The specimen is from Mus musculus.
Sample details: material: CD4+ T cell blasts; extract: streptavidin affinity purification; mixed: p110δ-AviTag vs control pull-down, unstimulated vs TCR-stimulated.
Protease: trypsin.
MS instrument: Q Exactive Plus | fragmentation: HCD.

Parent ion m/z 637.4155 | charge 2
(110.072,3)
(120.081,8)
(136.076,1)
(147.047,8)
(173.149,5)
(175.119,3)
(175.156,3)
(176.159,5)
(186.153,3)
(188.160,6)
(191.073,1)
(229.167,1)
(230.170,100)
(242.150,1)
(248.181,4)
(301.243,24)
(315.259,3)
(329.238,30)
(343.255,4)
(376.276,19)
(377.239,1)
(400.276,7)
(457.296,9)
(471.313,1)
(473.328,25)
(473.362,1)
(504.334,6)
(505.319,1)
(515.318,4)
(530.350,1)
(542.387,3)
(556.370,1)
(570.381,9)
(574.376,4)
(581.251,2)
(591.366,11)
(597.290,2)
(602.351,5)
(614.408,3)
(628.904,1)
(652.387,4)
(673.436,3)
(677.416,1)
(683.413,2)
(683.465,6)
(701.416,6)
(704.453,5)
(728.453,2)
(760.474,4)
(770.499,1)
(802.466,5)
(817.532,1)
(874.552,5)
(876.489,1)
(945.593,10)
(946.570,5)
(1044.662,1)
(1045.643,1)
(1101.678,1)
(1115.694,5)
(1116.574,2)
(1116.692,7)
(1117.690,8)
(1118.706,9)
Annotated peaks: [(376.276, "y1"), (504.334, "y2"), (591.366, "y3"), (704.453, "y4"), (817.532, "y5"), (874.552, "y6"), (945.593, "y7"), (329.238, "b1"), (400.276, "b2"), (457.296, "b3"), (570.381, "b4"), (683.465, "b5"), (770.499, "b6"), (301.243, "a1"), (542.387, "a4"), (628.904, "precursor-NH3 2+"), (242.150, "int AGL"), (230.170, "cleaved tag")]
Candidate sequences:
1. (tmt)-VAGLLSQK(tmt)	99%
Modifications: a TMT 6/10/11-plex tag on the N-terminus and a TMT 6/10/11-plex tag on K8; Theoretical neutral mass: 1272.8171 Da; Precursor error: -0.5 ppm; Cleavages seen: 7 of 7; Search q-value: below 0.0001; Source protein: Cation-independent mannose-6-phosphate receptor (Igf2r, Q07113); Location: 1287-1294; Protein's organism: Mus musculus; Observed mass: 1272.816 Da; Residues the ladder does not order: none